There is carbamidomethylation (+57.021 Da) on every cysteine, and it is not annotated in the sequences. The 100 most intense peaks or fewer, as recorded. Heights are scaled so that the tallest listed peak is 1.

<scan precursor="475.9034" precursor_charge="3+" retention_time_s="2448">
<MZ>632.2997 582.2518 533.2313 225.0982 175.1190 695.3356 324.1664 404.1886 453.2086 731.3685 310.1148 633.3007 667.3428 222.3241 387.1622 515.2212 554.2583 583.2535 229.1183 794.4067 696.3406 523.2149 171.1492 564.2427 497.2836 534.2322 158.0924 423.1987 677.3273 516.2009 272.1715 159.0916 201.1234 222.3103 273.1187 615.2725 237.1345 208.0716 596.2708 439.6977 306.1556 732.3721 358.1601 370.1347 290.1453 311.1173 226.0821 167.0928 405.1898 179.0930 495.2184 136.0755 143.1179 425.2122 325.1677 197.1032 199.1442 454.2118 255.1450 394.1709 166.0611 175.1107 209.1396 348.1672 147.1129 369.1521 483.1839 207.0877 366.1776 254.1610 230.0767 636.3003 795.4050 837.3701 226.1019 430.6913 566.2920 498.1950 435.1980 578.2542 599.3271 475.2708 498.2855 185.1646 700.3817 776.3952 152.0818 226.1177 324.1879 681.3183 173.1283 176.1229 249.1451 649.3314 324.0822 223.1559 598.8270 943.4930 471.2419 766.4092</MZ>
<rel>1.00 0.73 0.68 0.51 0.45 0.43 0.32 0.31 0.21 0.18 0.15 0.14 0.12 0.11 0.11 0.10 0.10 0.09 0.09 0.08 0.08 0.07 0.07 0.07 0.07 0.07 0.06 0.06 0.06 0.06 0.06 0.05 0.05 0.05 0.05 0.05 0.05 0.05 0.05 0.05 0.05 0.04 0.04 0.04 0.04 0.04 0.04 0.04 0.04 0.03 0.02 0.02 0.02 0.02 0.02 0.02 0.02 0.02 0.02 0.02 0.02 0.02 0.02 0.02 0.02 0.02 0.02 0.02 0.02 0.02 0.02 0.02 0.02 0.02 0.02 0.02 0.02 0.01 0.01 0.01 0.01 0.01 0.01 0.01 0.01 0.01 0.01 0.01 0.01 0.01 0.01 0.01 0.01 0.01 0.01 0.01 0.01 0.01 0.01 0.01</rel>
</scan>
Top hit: SHVEEIVVENDR - 0.99
Chemical formula: C59H96N18O23
Calculated monoisotopic mass: 1424.6896 Da
Error: -0.8 ppm
Bond coverage: 10 of 11
Protein's organism: Cajanus cajan
Observed mass: 1424.688 Da
Stretches of unproven order: S1-H2
Ions assigned: 158.0924 y1-17, 171.1492 VV-28 internal, 175.1190 y1, 176.1229 y1 isotope, 197.1032 a2, 199.1442 VV internal, 201.1234 VE-28 internal, 207.0877 b2-18, 209.1396 HV-28 internal, 225.0982 b2, 226.1019 b2 isotope, 229.1183 VE internal, 230.0767 ND internal, 237.1345 HV internal, 273.1187 y2-17, 290.1453 y2, 306.1556 b3-18, 324.1664 b3, 325.1677 b3 isotope, 348.1672 HVE-18 internal, 358.1601 VEE internal, 366.1776 HVE internal, 387.1622 y3-17, 404.1886 y3, 405.1898 y3 isotope, 425.2122 a4, 435.1980 b4-18, 453.2086 b4, 454.2118 b4 isotope, 471.2419 VEEI internal, 495.2184 HVEE internal, 515.2212 y4-18, 516.2009 y4-17, 533.2313 y4, 534.2322 y4 isotope, 554.2583 a5, 564.2427 b5-18, 582.2518 b5, 583.2535 b5 isotope, 615.2725 y5-17, 632.2997 y5, 633.3007 y5 isotope, 667.3428 a6, 677.3273 b6-18, 695.3356 b6, 696.3406 b6 isotope, 731.3685 y6, 732.3721 y6 isotope, 766.4092 a7, 776.3952 b7-18, 794.4067 b7, 795.4050 b7 isotope

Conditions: The sample comes from Cajanus cajan. Sample details: material: leaf. Proteolytic enzyme: trypsin. The instrument used was Q Exactive HF.